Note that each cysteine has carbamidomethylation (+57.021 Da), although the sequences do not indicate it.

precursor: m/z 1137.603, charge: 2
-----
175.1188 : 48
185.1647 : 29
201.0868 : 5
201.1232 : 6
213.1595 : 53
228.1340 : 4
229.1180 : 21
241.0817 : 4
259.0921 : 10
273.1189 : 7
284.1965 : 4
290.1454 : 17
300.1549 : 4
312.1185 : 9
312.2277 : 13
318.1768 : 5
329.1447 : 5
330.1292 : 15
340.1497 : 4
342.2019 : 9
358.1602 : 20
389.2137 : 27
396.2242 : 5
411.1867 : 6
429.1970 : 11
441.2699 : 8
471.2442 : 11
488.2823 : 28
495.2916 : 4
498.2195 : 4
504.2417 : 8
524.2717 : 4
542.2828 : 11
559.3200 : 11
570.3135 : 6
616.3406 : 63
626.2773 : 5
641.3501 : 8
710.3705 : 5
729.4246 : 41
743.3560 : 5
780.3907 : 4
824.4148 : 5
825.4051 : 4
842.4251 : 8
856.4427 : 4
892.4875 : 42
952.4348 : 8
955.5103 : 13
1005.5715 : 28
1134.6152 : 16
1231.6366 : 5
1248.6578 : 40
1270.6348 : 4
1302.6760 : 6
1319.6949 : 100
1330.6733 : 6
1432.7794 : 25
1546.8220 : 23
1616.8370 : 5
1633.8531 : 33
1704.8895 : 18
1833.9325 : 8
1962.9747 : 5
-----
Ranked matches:
- VLVEEASNIANELYLGAVVDR: 99%
Mods: none | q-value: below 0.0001 | Protein: Succinate--CoA ligase [ADP-forming] subunit beta (sucC, B6EHV6) | Location: 96-116 | Species: Aliivibrio salmonicida
Fragment annotation: 175.1188 (y1); 290.1454 (y2); 389.2137 (y3); 488.2823 (y4); 559.3200 (y5); 616.3406 (y6); 729.4246 (y7); 892.4875 (y8); 1005.5715 (y9); 1134.6152 (y10); 1248.6578 (y11); 1319.6949 (y12); 1432.7794 (y13); 1546.8220 (y14); 1633.8531 (y15); 1704.8895 (y16); 1833.9325 (y17); 1962.9747 (y18); 213.1595 (b2); 312.2277 (b3); 441.2699 (b4); 570.3135 (b5); 641.3501 (b6); 842.4251 (b8); 955.5103 (b9); 273.1189 (y2-NH3); 1231.6366 (y11-NH3); 1302.6760 (y12-NH3); 1616.8370 (y15-NH3); 710.3705 (b7-H2O); 824.4148 (b8-H2O); 825.4051 (b8-NH3); 185.1647 (a2); 201.0868 (internal EA); 201.1232 (internal VE-CO); 228.1340 (internal NI); 229.1180 (internal VE); 241.0817 (internal EE-H2O); 259.0921 (internal EE); 312.1185 (internal EEA-H2O); 330.1292 (internal EEA); 340.1497 (internal VEE-H2O); 342.2019 (internal LVE); 358.1602 (internal VEE); 429.1970 (internal VEEA); 471.2442 (internal LVEE)
Probably co-isolated: AIAEQLVSCGATVIGTATSENGAAAIGDYLGENGK [z=3] - 318.1768 (y3); 504.2417 (y5); 780.3907 (y7); 952.4348 (y9)

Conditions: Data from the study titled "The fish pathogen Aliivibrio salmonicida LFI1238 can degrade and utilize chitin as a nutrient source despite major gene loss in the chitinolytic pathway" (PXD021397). The sample analysed here came from Aliivibrio salmonicida LFI1238. Sample details: strain: LFI1238; medium: minimal medium with 1% beta-chitin as sole carbon source; time: mid-exponential phase. The peptides come from proteins digested with trypsin. MS instrument: Q Exactive | fragmentation: HCD.